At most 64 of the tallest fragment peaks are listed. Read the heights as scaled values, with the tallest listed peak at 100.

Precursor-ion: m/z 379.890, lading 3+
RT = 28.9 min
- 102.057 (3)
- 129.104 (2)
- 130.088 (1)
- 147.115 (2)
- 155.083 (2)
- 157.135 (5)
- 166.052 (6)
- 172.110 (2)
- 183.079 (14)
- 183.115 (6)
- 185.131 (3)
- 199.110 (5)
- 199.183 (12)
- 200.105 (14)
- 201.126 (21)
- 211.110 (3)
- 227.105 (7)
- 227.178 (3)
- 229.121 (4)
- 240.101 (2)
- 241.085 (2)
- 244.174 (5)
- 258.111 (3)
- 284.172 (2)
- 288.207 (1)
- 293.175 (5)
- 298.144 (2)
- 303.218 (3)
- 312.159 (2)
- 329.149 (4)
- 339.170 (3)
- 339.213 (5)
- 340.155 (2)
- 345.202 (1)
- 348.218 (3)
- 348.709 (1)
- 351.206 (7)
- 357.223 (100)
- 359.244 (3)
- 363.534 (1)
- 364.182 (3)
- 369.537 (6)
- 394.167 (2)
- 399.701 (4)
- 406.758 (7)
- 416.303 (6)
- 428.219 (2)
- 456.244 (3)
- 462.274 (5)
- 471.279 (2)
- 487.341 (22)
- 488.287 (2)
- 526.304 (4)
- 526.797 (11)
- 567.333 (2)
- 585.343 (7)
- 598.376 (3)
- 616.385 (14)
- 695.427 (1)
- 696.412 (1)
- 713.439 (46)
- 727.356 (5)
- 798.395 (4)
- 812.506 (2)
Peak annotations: 129.104 [y1-H2O]; 130.088 [y1-NH3]; 147.115 [y1]; 199.183 [a2]; 227.178 [b2]; 284.172 [y2]; 364.182 [y6²⁺]; 399.701 [y7²⁺]; 456.244 [y8²⁺]; 727.356 [y6]; 798.395 [y7]
Peptide matches: {"LILASNNQHK": "good, 90%"}
Mods: none
Measured neutral mass: 1136.648 Da
Residues whose order the peaks leave open: S5-Q8
Likely also present: AQEVPEAIRK (3+), giving 200.105 [b2]; 303.218 [y2]; 329.149 [b3]; 416.303 [y3]; 428.219 [b4]; 487.341 [y4]; 616.385 [y5]; 713.439 [y6]; 812.506 [y7]

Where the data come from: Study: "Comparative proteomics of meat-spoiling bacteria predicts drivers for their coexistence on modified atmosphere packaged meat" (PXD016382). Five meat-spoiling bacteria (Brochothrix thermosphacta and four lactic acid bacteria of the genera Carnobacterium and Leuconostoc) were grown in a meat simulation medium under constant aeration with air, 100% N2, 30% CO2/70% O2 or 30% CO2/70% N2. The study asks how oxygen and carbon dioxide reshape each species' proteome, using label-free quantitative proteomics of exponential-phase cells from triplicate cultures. The sample: material: bacterial cells; medium: meat simulation medium; time: exponential growth phase. The sample was digested using trypsin. Fragment spectra were generated by HCD and measured on Q Exactive HF-X.